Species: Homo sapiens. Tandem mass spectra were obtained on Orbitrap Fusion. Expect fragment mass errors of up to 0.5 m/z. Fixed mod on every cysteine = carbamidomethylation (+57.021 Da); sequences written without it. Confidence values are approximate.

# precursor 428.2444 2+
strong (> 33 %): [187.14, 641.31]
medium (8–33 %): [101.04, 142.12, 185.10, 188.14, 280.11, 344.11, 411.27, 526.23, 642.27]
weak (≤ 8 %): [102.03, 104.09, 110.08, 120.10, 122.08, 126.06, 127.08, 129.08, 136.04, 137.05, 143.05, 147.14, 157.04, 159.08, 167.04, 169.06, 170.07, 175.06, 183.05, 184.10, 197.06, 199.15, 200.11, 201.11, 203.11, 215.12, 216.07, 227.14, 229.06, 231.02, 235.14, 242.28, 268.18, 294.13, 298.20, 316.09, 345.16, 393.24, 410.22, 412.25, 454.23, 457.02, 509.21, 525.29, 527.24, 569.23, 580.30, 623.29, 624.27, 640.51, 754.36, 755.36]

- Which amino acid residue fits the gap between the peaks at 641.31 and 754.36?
  The distance between the peaks is 113.05, which fits the residue mass of leucine or isoleucine (L/I), 113.08.

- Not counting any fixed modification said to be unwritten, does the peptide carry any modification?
  Yes: a heavy SILAC label on R7.

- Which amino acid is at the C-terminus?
  Arginine, R.

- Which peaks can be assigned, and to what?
  - 185.10: y1 +R[+10.0083]
- 298.20: y2 +L
- 411.27: y3 +L
- 526.23: y4 +D
- 641.31: y5 +D
- 754.36: y6 +I
- 215.12: b2 +TI
- 167.04: y1-H2O
- 280.11: y2-H2O
- 393.24: y3-H2O
- 623.29: y5-H2O
- 187.14: a2
- 412.25: y3 M+1
- 527.24: y4 M+1
- 642.27: y5 M+1
- 755.36: y6 M+1

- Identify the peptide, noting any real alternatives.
  TIDDLLR[+10.0083] [99%]

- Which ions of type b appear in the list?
  b2.

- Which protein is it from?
  E3 ubiquitin-protein ligase RAD18 (RAD18, Q9NS91), residues 18 to 24.

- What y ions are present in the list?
  y1, y2, y3, y4, y5 and y6.